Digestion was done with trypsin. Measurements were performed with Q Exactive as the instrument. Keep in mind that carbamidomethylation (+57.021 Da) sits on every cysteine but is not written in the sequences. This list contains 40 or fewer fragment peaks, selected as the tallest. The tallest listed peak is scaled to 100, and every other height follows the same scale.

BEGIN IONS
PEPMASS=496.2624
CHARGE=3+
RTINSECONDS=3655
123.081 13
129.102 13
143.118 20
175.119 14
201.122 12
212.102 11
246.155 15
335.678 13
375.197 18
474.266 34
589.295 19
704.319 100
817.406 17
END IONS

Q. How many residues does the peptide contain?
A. It has 14 residues.

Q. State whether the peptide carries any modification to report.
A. No.

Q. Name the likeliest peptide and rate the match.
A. GATVLEVIDDVEAR
Probability: 0.99

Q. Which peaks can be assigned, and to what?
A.
175.119: y1
201.122: int(TV)
212.102: b3-H2O
246.155: y2
375.197: y3
474.266: y4
589.295: y5
704.319: y6
817.406: y7

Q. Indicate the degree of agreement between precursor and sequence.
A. From the calculated m/z, 496.2631, an error of -1.4 ppm follows.